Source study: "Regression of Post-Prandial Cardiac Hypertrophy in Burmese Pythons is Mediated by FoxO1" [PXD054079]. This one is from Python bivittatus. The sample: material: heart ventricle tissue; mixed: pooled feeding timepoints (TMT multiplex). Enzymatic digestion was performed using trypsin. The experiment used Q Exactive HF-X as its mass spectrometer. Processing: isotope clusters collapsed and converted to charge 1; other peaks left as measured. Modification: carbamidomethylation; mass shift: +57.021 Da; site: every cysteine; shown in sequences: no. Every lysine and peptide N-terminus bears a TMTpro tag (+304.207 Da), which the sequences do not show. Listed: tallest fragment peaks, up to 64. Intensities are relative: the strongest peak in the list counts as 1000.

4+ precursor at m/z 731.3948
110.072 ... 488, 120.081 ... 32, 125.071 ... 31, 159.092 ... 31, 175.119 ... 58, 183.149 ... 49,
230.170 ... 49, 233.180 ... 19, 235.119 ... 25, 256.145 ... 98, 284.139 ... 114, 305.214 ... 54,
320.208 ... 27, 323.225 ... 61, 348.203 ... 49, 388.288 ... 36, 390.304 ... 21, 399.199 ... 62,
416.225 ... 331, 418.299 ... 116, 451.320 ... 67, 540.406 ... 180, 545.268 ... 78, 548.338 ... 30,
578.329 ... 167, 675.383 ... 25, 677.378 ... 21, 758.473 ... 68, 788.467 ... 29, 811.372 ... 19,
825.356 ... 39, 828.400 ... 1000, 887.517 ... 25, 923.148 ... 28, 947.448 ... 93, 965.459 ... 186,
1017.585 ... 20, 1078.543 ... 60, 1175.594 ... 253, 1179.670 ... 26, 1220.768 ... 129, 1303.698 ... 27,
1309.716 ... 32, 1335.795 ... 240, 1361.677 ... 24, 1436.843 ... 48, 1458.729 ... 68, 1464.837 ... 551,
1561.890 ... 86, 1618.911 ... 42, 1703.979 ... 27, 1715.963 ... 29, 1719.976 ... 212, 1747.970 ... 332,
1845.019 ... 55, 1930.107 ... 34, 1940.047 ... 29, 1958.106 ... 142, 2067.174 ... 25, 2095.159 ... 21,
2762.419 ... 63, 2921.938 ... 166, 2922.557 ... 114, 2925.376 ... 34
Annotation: Imm-H 110.072; Imm-W 159.092; y1+ 175.119; internal HP 235.119; internal PW-CO 256.145; internal PW 284.139; whole tag 305.214; internal PLH 348.203; a1+ 390.304; y4-NH3+ 399.199; y4+ 416.225; b1+ 418.299; y5+ 545.268; internal KD 548.338; b2+ 578.329; b3+ 675.383; internal KDE 677.378; internal PLKD 758.473; b4+ 788.467; y7-NH3+ 811.372; y7+ 828.400; internal PLKDE 887.517; y8-H2O+ 947.448; y8+ 965.459; y9+ 1078.543; y10+ 1175.594; b5+ 1220.768; b6+ 1335.795; y11+ 1361.677; a7+ 1436.843; y12+ 1458.729; b7+ 1464.837; b8+ 1561.890; a9+ 1719.976; b9+ 1747.970; b10+ 1845.019; a11+ 1930.107; b11+ 1958.106; a12+ 2067.174; b12+ 2095.159; precursor+ 2922.557
Candidate peptides:
* LCPLKDEPWPLHPWEPGSR (prob. 99%)
PTMs: only the fixed ones; Elemental formula: C123[13C]14H206N30[15N]4O34S; Monoisotopic mass: 2921.5507 Da; Precursor error: -0.2 ppm; Intensity explained: 83%; Bonds covered: 15 of 18; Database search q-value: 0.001; Precursor neutral mass: 2921.550 Da